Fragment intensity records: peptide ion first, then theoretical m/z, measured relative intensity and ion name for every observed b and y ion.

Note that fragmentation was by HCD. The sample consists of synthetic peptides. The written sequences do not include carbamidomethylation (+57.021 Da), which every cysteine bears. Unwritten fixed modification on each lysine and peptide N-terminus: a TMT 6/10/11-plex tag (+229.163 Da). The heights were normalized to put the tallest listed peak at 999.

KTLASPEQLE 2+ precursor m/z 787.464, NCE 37
- (148.060 240) y1
- (261.145 130) y2
- (389.203 30) y3
- (480.318 999) b5++
- (528.845 80) b6++
- (587.428 280) b1
- (593.366 919) b7++
- (615.298 50) y5
- (657.395 659) b8++
- (688.476 190) b2
- (702.330 10) y6
- (713.937 50) b9++
- (801.560 270) b3
- (872.597 350) b4
- (959.629 350) b5
- (1185.724 150) b7
- (1313.783 30) b8

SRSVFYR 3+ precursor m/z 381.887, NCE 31
- (175.119 509) y1
- (237.155 350) b2++
- (243.129 60) y3++
- (280.671 90) b3++
- (317.202 70) b1
- (330.206 120) b4++
- (338.182 340) y2
- (403.740 370) b5++
- (414.230 20) y6++
- (485.251 999) y3
- (584.319 200) y4
- (659.404 20) b4
- (671.351 240) y5
- (806.472 50) b5

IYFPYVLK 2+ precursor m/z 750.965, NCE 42
- (343.254 999) b1
- (376.276 579) y1
- (489.360 440) y2
- (506.318 869) b2
- (588.428 250) y3
- (653.386 390) b3
- (750.439 50) b4
- (751.492 150) y4
- (848.544 470) y5
- (913.502 110) b5
- (995.613 80) y6
- (1012.570 40) b6
- (1125.655 20) b7
- (1158.676 60) y7

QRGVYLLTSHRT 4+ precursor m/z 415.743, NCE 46
- (120.066 20) y1
- (207.116 160) y3++
- (250.632 60) y4++
- (257.669 470) b2++
- (276.167 280) y2
- (286.179 799) b3++
- (335.714 699) b4++
- (358.229 200) b1
- (413.226 350) y3
- (417.245 749) b5++
- (473.787 110) b6++
- (500.258 999) y4
- (514.330 130) b2
- (530.329 50) b7++
- (571.351 200) b3
- (601.305 420) y5
- (670.420 579) b4
- (714.389 70) y6
- (833.483 410) b5
- (946.567 70) b6

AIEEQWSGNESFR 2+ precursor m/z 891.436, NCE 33
- (175.119 460) y1
- (301.207 999) b1
- (322.187 80) y2
- (409.219 509) y3
- (414.291 569) b2
- (538.262 70) y4
- (543.334 629) b3
- (652.305 40) y5
- (672.377 539) b4
- (709.326 210) y6
- (796.358 370) y7
- (800.435 759) b5
- (982.438 320) y8
- (986.514 310) b6
- (1073.547 190) b7
- (1110.496 280) y9
- (1130.568 70) b8
- (1239.539 270) y10
- (1244.611 100) b9
- (1368.582 240) y11
- (1373.653 90) b10
- (1460.686 70) b11
- (1481.666 230) y12

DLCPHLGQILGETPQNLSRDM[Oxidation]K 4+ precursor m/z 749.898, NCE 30
- (376.276 154) y1
- (426.715 999) b5++
- (483.257 384) b6++
- (511.768 307) b7++
- (575.797 999) b8++
- (618.312 384) b3
- (618.832 154) y8++
- (632.339 845) b9++
- (667.358 154) y9++
- (688.882 461) b10++
- (717.882 230) y10++
- (781.914 154) b12++
- (782.404 230) y11++
- (810.914 845) y12++
- (832.437 77) b13++
- (852.424 230) b5
- (867.456 922) y13++
- (923.998 307) y14++
- (988.028 154) y15++
- (1016.538 692) y16++
- (1073.080 230) y17++

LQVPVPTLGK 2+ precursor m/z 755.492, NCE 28
- (343.254 250) b1
- (372.744 20) y5++
- (376.276 50) y1
- (433.297 110) y2
- (470.805 10) y7++
- (471.313 410) b2
- (546.381 40) y3
- (570.381 999) b3
- (584.369 20) y9++
- (647.429 10) y4
- (667.434 20) b4
- (744.482 490) y5
- (766.502 280) b5
- (843.550 30) y6
- (940.603 989) y7
- (964.603 20) b7
- (1039.671 100) y8
- (1077.687 40) b8
- (1134.708 20) b9
- (1167.730 90) y9

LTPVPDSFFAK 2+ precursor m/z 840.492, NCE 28
- (343.254 490) b1
- (376.276 400) y1
- (444.302 999) b2
- (447.313 90) y2
- (520.784 80) y7++
- (594.381 110) y3
- (640.423 509) b4
- (669.369 150) y10++
- (741.450 70) y4
- (828.482 589) y5
- (852.503 460) b6
- (1040.561 549) y7
- (1236.683 679) y9
- (1304.709 140) b10
- (1337.730 250) y10

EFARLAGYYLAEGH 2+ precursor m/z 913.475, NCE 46
- (156.077 999) y1
- (213.098 370) y2
- (342.141 40) y3
- (359.213 230) b1
- (413.178 30) y4
- (487.785 20) b7++
- (506.281 140) b2
- (569.316 50) b8++
- (577.318 130) b3
- (650.848 40) b9++
- (733.419 40) b4
- (974.562 20) b7
- (1137.625 20) b8
- (1300.689 30) b9

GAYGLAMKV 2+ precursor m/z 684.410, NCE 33
- (287.192 190) b1
- (358.229 519) b2
- (475.344 330) y2
- (521.292 450) b3
- (578.314 210) b4
- (606.385 220) y3
- (625.870 999) b8++
- (677.422 539) y4
- (691.398 340) b5
- (762.435 280) b6
- (847.527 290) y6
- (893.475 260) b7
- (1010.591 160) y7

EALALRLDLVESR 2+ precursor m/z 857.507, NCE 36
- (175.119 599) y1
- (262.151 999) y2
- (359.213 240) b1
- (391.194 70) y3
- (430.250 230) b2
- (490.262 50) y4
- (543.334 170) b3
- (556.337 280) b8++
- (586.343 60) y10++
- (603.346 899) y5
- (612.879 80) b9++
- (614.371 260) b4
- (642.885 40) y11++
- (662.414 110) b10++
- (678.404 619) y12++
- (718.373 90) y6
- (726.935 190) b11++
- (727.455 270) b5
- (770.451 190) b12++
- (831.457 200) y7
- (883.556 90) b6
- (987.558 40) y8
- (1100.642 40) y9
- (1111.667 889) b8
- (1171.679 60) y10
- (1224.751 40) b9
- (1323.820 90) b10
- (1355.801 40) y12
- (1452.862 380) b11

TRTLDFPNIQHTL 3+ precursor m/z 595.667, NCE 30
- (132.102 10) y1
- (233.150 100) y2
- (370.208 110) y3
- (408.742 500) b5++
- (482.277 90) b6++
- (498.267 20) y4
- (530.803 20) b7++
- (587.825 370) b8++
- (644.367 340) b9++
- (708.396 999) b10++
- (776.925 80) b11++
- (816.478 50) b5
- (822.447 20) y7
- (963.546 30) b6
- (969.515 50) y8
- (1174.642 30) b8
- (1287.726 40) b9
- (1415.784 30) b10

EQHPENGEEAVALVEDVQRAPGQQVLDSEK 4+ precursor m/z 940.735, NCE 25
- (376.276 143) y1
- (425.716 95) b5++
- (505.318 95) y2
- (575.770 95) b8++
- (592.350 285) y3
- (624.330 143) b3
- (640.291 190) b9++
- (665.364 714) y10++
- (675.810 571) b10++
- (700.883 143) y11++
- (707.377 380) y4
- (725.344 761) b11++
- (760.863 999) b12++
- (778.933 143) y12++
- (787.394 95) b19+++
- (811.073 95) b20+++
- (817.405 666) b13++
- (820.461 428) y5
- (842.963 190) y13++
- (866.939 380) b14++
- (892.497 95) y14++
- (919.530 190) y6
- (931.460 238) b15++
- (947.804 190) b24+++
- (950.010 285) y15++
- (980.826 143) b25+++
- (988.974 143) b16++
- (1014.532 666) y16++
- (1018.521 48) b26+++
- (1038.508 95) b17++
- (1047.588 48) y7
- (1064.066 523) y17++
- (1102.537 95) b18++
- (1120.608 380) y18++
- (1156.126 476) y19++
- (1180.588 238) b19++
- (1205.661 143) y20++
- (1216.106 904) b20++
- (1241.179 95) y21++
- (1329.721 48) y10